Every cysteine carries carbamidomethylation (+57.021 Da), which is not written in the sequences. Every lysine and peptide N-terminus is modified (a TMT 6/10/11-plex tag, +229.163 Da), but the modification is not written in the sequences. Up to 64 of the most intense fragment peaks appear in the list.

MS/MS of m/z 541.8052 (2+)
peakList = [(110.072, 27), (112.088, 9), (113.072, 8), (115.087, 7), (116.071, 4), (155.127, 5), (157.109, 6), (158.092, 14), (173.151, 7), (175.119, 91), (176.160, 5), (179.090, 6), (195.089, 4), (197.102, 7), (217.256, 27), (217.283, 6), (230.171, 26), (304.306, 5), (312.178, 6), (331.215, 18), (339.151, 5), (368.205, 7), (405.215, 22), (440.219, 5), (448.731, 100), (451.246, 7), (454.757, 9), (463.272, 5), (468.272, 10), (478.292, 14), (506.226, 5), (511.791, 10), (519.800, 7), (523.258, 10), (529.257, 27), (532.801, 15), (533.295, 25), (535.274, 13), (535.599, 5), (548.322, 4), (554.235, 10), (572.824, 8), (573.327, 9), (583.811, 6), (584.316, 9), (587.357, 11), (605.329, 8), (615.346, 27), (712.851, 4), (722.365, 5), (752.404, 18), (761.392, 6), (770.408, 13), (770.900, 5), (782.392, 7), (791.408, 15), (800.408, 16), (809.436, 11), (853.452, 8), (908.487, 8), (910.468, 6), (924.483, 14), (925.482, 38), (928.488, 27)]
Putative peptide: TFHHGVR (95%)
Modified residues: only the fixed ones | Elemental formula: C46[13C]4H76N15[15N]O11 | Calculated monoisotopic mass: 1081.5984 Da | Bonds covered: 6 of 6 | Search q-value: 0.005 | Source protein: Nucleoporin 37 (Nup37, A0A8I6GDJ4) | Observed mass: 1081.596 Da | Order not fixed by the main ion series: none
Fragment matches: y1 = 175.119; y4 = 468.272; y5 = 605.329; b1 = 331.215; b2 = 478.292; b3 = 615.346; b4 = 752.404; b5 = 809.436; b5(2+) = 405.215; b6 = 908.487; b6(2+) = 454.757; y1-H2O = 157.109; y1-NH3 = 158.092; y4-NH3 = 451.246; b5-H2O = 791.408; a3 = 587.357; precursor-H2O(2+) = 532.801; precursor-NH3(2+) = 533.295; Imm-H = 110.072; Imm-R-NH3 = 112.088; whole tag = 230.171

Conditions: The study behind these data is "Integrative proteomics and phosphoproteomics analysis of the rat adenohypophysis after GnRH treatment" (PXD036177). The biological material was derived from Rattus norvegicus. Sample conditions: material: adenohypophysis; multiplexed conditions: negative control and GnRH (gonadorelin) treated. Digested with trypsin. Instrument: Q Exactive HF, HCD.